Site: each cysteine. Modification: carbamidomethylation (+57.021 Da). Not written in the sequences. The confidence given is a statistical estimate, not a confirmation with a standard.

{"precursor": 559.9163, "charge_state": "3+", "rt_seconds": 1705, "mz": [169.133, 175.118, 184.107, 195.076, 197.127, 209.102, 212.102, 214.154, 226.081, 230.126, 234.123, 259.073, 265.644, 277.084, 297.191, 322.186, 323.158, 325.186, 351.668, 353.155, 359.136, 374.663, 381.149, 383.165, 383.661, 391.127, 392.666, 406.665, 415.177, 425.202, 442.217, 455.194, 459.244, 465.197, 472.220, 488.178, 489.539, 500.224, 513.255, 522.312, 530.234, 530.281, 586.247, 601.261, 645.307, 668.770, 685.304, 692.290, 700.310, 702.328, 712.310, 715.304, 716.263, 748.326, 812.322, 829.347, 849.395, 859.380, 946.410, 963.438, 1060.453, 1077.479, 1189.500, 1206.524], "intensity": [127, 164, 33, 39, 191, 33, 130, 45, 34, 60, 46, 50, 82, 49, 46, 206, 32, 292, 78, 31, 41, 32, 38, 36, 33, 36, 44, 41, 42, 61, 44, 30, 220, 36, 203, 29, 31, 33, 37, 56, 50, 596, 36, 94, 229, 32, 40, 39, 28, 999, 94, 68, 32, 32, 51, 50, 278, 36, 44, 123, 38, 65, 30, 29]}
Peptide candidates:
1. [Delta:H(2)C(2)]-IGQM[Oxidation]ENNFGDAHFR | 90%
Modifications: an acetaldehyde adduct on the N-terminus and oxidation on M4
Theoretical neutral mass: 1676.7365 Da
Mass error: -5.6 ppm
Share of listed intensity explained: 81%
Bonds covered: 12 of 13
Protein: Porin (Fjoh_1779, A5FJ03)
Position in protein: 168-181
Residues the ladder does not order: I1-G2
Annotated peaks:
  169.133 a2
  175.118 y1
  197.127 b2
  209.102 internal-AH
  230.126 y3^2
  259.073 internal-M[Oxidation]E-H2O
  265.644 y4^2
  277.084 internal-M[Oxidation]E
  297.191 a3
  322.186 y2
  323.158 y5^2
  325.186 b3
  351.668 y6^2
  381.149 internal-GDAH
  391.127 internal-M[Oxidation]EN
  425.202 y7^2
  442.217 y3-NH3
  455.194 b4-NH3
  459.244 y3
  472.220 b4
  513.255 y4-NH3
  530.234 y9-H2O^2
  530.281 y4
  601.261 b5
  645.307 y5
  668.770 y11-NH3^2
  685.304 y6-NH3
  702.328 y6
  715.304 b6
  812.322 b7-NH3
  829.347 b7
  849.395 y7
  946.410 y8-NH3
  963.438 y8
  1060.453 y9-NH3
  1077.479 y9
  1189.500 y10-NH3
  1206.524 y10

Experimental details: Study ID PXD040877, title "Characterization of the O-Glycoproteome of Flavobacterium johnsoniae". The sample analysed here came from Flavobacterium johnsoniae UW101. The proteins underwent trypsin digestion. Instrument: Orbitrap Fusion Lumos.